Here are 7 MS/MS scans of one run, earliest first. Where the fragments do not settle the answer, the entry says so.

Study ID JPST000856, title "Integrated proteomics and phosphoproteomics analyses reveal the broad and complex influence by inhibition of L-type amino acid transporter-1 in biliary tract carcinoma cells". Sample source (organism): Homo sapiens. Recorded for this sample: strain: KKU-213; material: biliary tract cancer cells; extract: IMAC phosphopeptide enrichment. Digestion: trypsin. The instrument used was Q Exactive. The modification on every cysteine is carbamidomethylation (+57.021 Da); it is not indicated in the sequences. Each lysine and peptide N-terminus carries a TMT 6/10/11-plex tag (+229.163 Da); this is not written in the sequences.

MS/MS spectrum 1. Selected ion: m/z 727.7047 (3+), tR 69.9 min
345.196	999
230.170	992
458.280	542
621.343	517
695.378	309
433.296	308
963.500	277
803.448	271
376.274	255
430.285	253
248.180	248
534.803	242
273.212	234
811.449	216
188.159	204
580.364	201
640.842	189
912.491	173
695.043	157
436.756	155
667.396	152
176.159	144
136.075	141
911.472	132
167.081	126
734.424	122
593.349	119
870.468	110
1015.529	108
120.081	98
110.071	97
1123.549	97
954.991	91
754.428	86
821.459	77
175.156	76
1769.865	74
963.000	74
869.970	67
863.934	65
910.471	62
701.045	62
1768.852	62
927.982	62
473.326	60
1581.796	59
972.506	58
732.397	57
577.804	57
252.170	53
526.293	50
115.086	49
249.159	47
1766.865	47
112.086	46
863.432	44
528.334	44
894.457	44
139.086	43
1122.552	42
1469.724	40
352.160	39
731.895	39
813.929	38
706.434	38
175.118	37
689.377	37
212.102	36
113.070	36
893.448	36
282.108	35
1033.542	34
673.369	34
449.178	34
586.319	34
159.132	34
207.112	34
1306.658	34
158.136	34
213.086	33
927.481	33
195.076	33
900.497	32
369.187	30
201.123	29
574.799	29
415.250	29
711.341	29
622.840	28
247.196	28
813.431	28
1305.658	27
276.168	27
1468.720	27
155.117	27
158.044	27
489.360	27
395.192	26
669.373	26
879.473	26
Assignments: {"y1": 376.274, "y2": 433.296, "y3": 580.364, "y4": 667.396, "y5": 754.428, "y6": 811.449, "y7": 912.491, "y8++": 534.803, "y10++": 640.842, "b1": 345.196, "b2": 458.280, "b3": 621.343, "b4": 734.424, "y8-NH3++": 526.293, "y12-H3PO4++": 731.895, "y13-H3PO4++": 813.431, "y14-H3PO4++": 869.970, "b5-H3PO4": 803.448, "b6-H3PO4": 900.497, "b7-H3PO4": 1015.529, "b8-H3PO4++": 586.319, "a2": 430.285, "a3": 593.349, "a4": 706.434, "precursor-H3PO4+++": 695.043, "internal PD": 213.086, "internal PDR": 369.187, "immonium R-NH3": 112.086, "immonium F": 120.081, "immonium Y": 136.075, "cleaved tag": 230.170, "precursor-H3PO4+++ isotope": 695.378, "y12-H3PO4++ isotope": 732.397, "y13-H3PO4++ isotope": 813.929, "y14-H3PO4++ isotope": 870.468}
Plausible peptides: {"DIYLS[Phospho]PDRTGSSFGK": "99%"}
Precursor mass error: +0.1 ppm
Cleavages seen: 13 of 14
Order taken from the database: P6-D7

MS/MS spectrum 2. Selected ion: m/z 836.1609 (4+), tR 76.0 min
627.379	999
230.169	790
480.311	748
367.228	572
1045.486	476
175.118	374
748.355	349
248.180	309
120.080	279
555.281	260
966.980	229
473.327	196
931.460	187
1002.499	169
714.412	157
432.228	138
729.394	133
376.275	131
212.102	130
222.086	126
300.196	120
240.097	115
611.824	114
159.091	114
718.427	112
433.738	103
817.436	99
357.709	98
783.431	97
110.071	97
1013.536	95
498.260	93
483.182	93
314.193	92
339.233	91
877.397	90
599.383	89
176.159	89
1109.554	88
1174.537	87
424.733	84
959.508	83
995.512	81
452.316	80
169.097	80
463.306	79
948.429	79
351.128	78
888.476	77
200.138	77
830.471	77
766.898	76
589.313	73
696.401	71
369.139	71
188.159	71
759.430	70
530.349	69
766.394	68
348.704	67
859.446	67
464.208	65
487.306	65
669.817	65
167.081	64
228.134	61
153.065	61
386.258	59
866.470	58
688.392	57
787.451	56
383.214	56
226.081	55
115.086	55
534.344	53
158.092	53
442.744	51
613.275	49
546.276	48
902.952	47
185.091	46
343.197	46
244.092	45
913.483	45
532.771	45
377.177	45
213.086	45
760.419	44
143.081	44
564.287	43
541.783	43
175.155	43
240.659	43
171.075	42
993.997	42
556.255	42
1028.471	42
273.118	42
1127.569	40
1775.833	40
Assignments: {"y1": 175.118, "y3": 377.177, "y4": 464.208, "y8": 748.355, "y9": 877.397, "y10": 948.429, "y11": 1045.486, "y12": 1174.537, "y13++": 766.394, "y15++": 902.952, "y16++": 931.460, "y17++": 966.980, "y18++": 1002.499, "b1": 367.228, "b2": 480.311, "b2++": 240.659, "b3": 627.379, "b3++": 314.193, "b4": 714.412, "b4++": 357.709, "b7++": 556.255, "b8++": 613.275, "b9++": 669.817, "y1-NH3": 158.092, "y2-NH3": 273.118, "b4-H2O": 696.401, "b4-H2O++": 348.704, "b5-H3PO4": 783.431, "b6-H3PO4++": 442.744, "b8-H3PO4": 1127.569, "b8-H3PO4++": 564.287, "a1": 339.233, "a2": 452.316, "a3": 599.383, "internal AA-CO": 115.086, "internal AA": 143.081, "internal PA": 169.097, "internal NL-CO": 200.138, "internal EN-H2O": 226.081, "internal NL": 228.134, "internal EN": 244.092, "internal KE": 487.306, "internal GSWK": 688.392, "internal SWKE": 760.419, "immonium H": 110.071, "immonium F": 120.080, "immonium W": 159.091, "cleaved tag": 230.169, "y13++ isotope": 766.898}
Plausible peptides: {"HLFSS[Phospho]TENLAAGSWKEPAEGGGLSSDR": "65%", "HLFSST[Phospho]ENLAAGSWKEPAEGGGLSSDR": "35%"}
The peaks do not settle the modification site.

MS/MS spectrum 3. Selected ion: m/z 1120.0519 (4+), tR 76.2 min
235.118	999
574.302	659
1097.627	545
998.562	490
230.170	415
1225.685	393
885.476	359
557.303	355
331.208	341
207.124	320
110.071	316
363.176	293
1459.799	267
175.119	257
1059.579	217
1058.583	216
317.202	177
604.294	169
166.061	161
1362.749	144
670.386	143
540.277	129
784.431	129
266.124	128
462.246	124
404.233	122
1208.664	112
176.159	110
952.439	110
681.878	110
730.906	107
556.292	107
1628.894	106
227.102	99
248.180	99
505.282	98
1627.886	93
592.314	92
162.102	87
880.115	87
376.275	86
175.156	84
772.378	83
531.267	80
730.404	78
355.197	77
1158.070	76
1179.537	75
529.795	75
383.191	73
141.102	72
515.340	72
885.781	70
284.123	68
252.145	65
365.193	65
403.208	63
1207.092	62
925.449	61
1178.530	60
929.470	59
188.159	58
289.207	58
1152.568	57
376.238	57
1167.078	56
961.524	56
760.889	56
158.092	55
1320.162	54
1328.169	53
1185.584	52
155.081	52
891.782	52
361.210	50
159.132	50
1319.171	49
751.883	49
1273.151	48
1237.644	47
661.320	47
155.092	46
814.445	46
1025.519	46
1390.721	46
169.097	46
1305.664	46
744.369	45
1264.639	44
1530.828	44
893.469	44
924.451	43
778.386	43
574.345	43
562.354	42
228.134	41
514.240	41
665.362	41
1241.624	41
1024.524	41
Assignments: {"y1": 175.119, "y3": 331.208, "y5": 557.303, "y6": 670.386, "y7": 784.431, "y8": 885.476, "y9": 998.562, "y10": 1097.627, "y11": 1225.685, "y12": 1362.749, "y12++": 681.878, "y13": 1459.799, "y13++": 730.404, "y14": 1530.828, "y15": 1627.886, "y15++": 814.445, "b1": 317.202, "b2": 404.233, "b3": 505.282, "y1-NH3": 158.092, "y5-NH3": 540.277, "y11-NH3": 1208.664, "b4-H3PO4": 574.302, "a1": 289.207, "a2": 376.238, "internal PA-CO": 141.102, "internal PA": 169.097, "internal PH-CO": 207.124, "internal PE": 227.102, "internal QV": 228.134, "internal PH": 235.118, "internal HQ": 266.124, "internal PEG": 284.123, "internal PHQ": 363.176, "internal HQV": 365.193, "internal PEGV": 383.191, "internal PAPH": 403.208, "internal PHQV": 462.246, "internal PAPHQ": 531.267, "immonium H": 110.071, "cleaved tag": 230.170, "y13++ isotope": 730.906, "y15 isotope": 1628.894}
Plausible peptides: {"SSTS[Phospho]PCGTSKS[Phospho]PNREWEVLQPAPHQVITNLPEGVR": "40%", "SSTSPCGT[Phospho]SKS[Phospho]PNREWEVLQPAPHQVITNLPEGVR": "15%", "SSTSPCGTS[Phospho]KS[Phospho]PNREWEVLQPAPHQVITNLPEGVR": "15%", "SSTS[Phospho]PCGTS[Phospho]KSPNREWEVLQPAPHQVITNLPEGVR": "10%"}
The peaks do not settle the modification site.

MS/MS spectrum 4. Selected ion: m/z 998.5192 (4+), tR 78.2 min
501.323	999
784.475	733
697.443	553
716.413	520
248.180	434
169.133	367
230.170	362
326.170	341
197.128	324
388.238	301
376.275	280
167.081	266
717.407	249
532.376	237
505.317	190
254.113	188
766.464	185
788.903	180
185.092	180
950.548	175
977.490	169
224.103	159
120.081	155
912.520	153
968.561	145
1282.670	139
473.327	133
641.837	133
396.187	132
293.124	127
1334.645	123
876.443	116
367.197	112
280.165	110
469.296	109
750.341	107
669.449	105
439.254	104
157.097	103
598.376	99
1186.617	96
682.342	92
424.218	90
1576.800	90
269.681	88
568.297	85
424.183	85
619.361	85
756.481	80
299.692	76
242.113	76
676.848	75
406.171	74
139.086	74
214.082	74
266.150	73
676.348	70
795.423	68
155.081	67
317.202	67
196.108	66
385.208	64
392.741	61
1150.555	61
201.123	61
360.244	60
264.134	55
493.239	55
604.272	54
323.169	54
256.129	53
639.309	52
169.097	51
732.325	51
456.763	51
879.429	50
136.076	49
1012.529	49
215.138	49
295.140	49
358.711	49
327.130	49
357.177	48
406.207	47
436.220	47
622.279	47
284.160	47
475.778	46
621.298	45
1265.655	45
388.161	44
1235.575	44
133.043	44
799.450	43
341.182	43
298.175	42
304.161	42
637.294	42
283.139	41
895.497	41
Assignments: {"y1": 376.275, "y2": 532.376, "y5": 912.520, "y5++": 456.763, "y9": 1282.670, "y9++": 641.837, "b1": 317.202, "b2": 388.238, "b3": 501.323, "b4": 598.376, "b5": 697.443, "b6": 784.475, "b8": 968.561, "y5-NH3": 895.497, "y10-H3PO4++": 676.348, "y12-H3PO4": 1576.800, "y12-H3PO4++": 788.903, "b6-H2O": 766.464, "b8-H2O": 950.548, "a2": 360.244, "a3": 473.327, "a5": 669.449, "a6": 756.481, "internal SAP": 256.129, "internal PVS-H2O": 266.150, "internal PSI-H2O": 280.165, "internal PVS": 284.160, "internal PSI": 298.175, "internal PVE": 326.170, "internal IEN": 357.177, "internal SPSI": 385.208, "internal PVEI": 439.254, "internal PVEIE": 568.297, "internal PVEIEN": 682.342, "cleaved tag": 230.170, "y10-H3PO4++ isotope": 676.848}
Plausible peptides: {"SALPVSPSISSAPVPVEIENLPQS[Phospho]PGTDQHDRK": "75%", "SALPVSPSISSAPVPVEIENLPQS[Phospho]PGTDHQDRK": "10%", "SALPVS[Phospho]PSISSAPVPVEIENLPQSPGTDQHDRK": "5%"}

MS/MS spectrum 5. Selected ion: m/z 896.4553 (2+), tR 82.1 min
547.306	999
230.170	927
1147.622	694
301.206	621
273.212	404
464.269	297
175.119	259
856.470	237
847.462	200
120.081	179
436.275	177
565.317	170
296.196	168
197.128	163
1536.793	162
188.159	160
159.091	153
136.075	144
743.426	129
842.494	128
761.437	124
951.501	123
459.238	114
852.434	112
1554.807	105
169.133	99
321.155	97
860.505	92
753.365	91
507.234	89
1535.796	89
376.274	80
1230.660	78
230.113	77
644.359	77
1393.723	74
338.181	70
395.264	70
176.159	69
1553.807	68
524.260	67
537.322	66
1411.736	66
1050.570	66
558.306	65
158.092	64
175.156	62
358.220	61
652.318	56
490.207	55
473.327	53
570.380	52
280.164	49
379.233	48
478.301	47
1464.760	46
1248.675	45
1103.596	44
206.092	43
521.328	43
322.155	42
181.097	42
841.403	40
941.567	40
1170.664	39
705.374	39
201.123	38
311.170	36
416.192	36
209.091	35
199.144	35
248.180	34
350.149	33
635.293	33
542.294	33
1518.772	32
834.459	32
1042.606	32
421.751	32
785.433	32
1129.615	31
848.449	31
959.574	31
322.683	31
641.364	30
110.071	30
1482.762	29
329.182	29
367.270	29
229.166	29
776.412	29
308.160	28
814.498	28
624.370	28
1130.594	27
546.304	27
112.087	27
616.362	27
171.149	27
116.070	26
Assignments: {"y1": 175.119, "y2": 338.181, "y3": 524.260, "y4": 652.318, "y5": 753.365, "y6": 852.434, "y7": 951.501, "y8": 1050.570, "y9": 1147.622, "b1": 301.206, "b2": 464.269, "b5": 841.403, "y1-NH3": 158.092, "y2-NH3": 321.155, "y3-NH3": 507.234, "y4-NH3": 635.293, "y9-H2O": 1129.615, "y9-NH3": 1130.594, "y10-H3PO4": 1230.660, "y11-H3PO4": 1393.723, "b3-H3PO4": 547.306, "b4-H3PO4": 644.359, "b5-H3PO4": 743.426, "b6-H3PO4": 842.494, "b7-H3PO4": 941.567, "b8-H3PO4": 1042.606, "b9-H3PO4": 1170.664, "a1": 273.212, "a2": 436.275, "precursor-H3PO4++": 847.462, "internal PV-CO": 169.133, "internal VV-CO": 171.149, "internal PV": 197.128, "internal VV": 199.144, "internal VT": 201.123, "internal TQ": 230.113, "internal PVV": 296.196, "internal VTQ-H2O": 311.170, "internal WY-CO": 322.155, "internal VTQ": 329.182, "internal WY": 350.149, "internal PVVV": 395.264, "internal TQW": 416.192, "internal PVVVTQ": 624.370, "immonium R-NH3": 112.087, "immonium Y": 136.075, "immonium W": 159.091, "cleaved tag": 230.170}
Plausible peptides: {"AYT[Phospho]PVVVTQWYR": "99%"}
Precursor mass error: +0.0 ppm
Cleavages seen: 11 of 11
Order taken from the database: none

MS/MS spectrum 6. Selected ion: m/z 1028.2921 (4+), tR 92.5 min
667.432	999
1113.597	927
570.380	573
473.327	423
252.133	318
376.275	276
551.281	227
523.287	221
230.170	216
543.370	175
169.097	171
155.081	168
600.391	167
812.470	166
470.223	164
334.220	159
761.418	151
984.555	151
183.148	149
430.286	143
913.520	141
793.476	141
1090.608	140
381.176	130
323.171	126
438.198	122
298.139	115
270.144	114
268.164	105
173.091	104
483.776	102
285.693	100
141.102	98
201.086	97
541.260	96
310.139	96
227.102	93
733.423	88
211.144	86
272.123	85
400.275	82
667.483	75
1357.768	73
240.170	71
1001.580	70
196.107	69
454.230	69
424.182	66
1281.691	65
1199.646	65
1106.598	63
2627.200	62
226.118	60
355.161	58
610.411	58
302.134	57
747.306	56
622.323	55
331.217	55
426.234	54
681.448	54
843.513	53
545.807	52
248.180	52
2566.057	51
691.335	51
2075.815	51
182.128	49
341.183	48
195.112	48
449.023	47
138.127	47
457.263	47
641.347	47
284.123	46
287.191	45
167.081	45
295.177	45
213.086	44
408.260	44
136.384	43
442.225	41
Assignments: {"y1": 376.275, "y2": 473.327, "y3": 570.380, "y3++": 285.693, "y4": 667.432, "y4++": 334.220, "b1": 331.217, "b2": 430.286, "b3": 543.370, "b4": 600.391, "b6": 812.470, "b7": 913.520, "b8": 984.555, "b9": 1113.597, "b11": 1281.691, "y6-H3PO4": 793.476, "y9-H3PO4": 1090.608, "y9-H3PO4++": 545.807, "y12-H3PO4": 1357.768, "internal PA-CO": 141.102, "internal GP": 155.081, "internal PA": 169.097, "internal TA": 173.091, "internal LP-CO": 183.148, "internal PP": 195.112, "internal AE": 201.086, "internal LP": 211.144, "internal PD": 213.086, "internal EP": 227.102, "internal PAT-H2O": 252.133, "internal LGP": 268.164, "internal PAT": 270.144, "internal AEA": 272.123, "internal PDA": 284.123, "internal AEP": 298.139, "internal TAE": 302.134, "internal PPD": 310.139, "internal PATA": 341.183, "internal PAEG": 355.161, "internal APPD": 381.176, "internal PPDAG": 438.198, "internal PDAGL": 454.230, "internal PATAE": 470.223, "internal PATAEA": 541.260, "internal PPDAGL": 551.281, "cleaved tag": 230.170}
Plausible peptides: {"TVLGPDTAEPATAEAAVAPPDAGLPLPGLPAEGS[Phospho]PPPK": "90%"}
Precursor mass error: +0.3 ppm
Cleavages seen: 13 of 37
Order taken from the database: P5-D6, P10-A11, T12-S34

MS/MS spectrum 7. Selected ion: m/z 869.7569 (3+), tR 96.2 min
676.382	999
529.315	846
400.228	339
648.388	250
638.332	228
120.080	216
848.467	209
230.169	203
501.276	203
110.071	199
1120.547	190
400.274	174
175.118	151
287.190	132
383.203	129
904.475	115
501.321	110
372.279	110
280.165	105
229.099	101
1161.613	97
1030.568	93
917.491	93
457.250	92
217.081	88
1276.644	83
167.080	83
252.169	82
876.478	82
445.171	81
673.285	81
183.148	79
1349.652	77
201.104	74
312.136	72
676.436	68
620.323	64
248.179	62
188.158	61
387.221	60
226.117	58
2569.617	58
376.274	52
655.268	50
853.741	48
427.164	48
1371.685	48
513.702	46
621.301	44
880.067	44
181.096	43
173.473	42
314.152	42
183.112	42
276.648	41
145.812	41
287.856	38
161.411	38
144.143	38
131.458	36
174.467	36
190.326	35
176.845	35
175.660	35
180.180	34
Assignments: {"y1": 175.118, "y3": 400.228, "y4": 501.276, "y5": 638.332, "y7": 848.467, "b1": 287.190, "b2": 400.274, "b3": 529.315, "b4": 676.382, "b6": 904.475, "b8": 1120.547, "y3-NH3": 383.203, "y5-H2O": 620.323, "y5-NH3": 621.301, "y8-H3PO4": 917.491, "y9-H3PO4": 1030.568, "y10-H3PO4": 1161.613, "y11-H3PO4": 1276.644, "a2": 372.279, "a3": 501.321, "a4": 648.388, "a6": 876.478, "internal PM-CO": 201.104, "internal TD": 217.081, "internal PQ": 226.117, "internal PM": 229.099, "internal PMTD": 445.171, "internal PMTDLD": 673.285, "immonium H": 110.071, "immonium F": 120.080, "cleaved tag": 230.169}
Plausible peptides: {"GLEFPMTDLDMLS[Phospho]PIHTPQR": "99%"}
Precursor mass error: +0.5 ppm
Cleavages seen: 11 of 19
Order taken from the database: P5-M6, T7-D8, L9-S13, P14-I15, P18-Q19